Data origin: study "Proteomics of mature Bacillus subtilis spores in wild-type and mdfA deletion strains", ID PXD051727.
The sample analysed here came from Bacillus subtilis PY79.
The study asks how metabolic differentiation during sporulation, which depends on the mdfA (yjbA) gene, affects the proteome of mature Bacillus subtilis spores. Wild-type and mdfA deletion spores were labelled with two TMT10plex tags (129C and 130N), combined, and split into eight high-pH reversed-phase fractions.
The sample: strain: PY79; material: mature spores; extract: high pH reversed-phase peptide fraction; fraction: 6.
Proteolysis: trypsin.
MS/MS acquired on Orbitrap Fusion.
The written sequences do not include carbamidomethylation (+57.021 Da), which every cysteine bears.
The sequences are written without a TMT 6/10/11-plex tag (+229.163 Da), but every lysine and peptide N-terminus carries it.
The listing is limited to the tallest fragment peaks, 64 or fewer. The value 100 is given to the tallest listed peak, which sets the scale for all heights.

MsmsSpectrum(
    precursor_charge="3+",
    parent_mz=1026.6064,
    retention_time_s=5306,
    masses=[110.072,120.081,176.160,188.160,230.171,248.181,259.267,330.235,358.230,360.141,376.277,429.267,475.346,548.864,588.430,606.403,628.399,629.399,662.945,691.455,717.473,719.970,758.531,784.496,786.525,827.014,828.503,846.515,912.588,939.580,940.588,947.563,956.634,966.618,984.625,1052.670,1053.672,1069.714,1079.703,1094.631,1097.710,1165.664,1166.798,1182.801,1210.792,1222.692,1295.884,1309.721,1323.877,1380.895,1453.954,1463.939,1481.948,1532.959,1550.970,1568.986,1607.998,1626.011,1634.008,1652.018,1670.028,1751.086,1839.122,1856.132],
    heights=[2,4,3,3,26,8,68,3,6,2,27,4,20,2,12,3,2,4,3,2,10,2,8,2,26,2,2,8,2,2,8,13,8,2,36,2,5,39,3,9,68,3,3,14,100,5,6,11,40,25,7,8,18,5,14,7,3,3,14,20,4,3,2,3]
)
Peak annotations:
y1 +K: 376.277
y2 +V: 475.346
y3 +I: 588.430
y4 +E: 717.473
y5 +E: 846.515
y6 +T: 947.563
y7 +F: 1094.631
y8 +A: 1165.664
y9 +G: 1222.692
y10 +S: 1309.721
b1 +Q: 358.230
b2 +A: 429.267
b3 +K: 786.525
b5 +PT: 984.625
b6 +I: 1097.710
b7 +L: 1210.792
b8 +I: 1323.877
b9 +G: 1380.895
b10 +T: 1481.948
b11 +S: 1568.986
b12 +T: 1670.028
b14 +VS: 1856.132
y5-18: 828.503
b5-18: 966.618
b6-18: 1079.703
b10-18: 1463.939
b11-18: 1550.970
b12-18: 1652.018
b13-18: 1751.086
a1: 330.235
a3: 758.531
a5: 956.634
a6: 1069.714
a7: 1182.801
a8: 1295.884
a10: 1453.954
TEE internal: 360.141
imm F: 120.081
tag ion: 230.171
Leading candidate: QAKPTILIGTSTVSGAFTEEIVK
Conf.: high
Modifications: only the fixed ones
Share of listed intensity explained: 80%
Source protein: NAD-dependent malic enzyme 3 (malS, O34389)
Observed mass: 3076.797 Da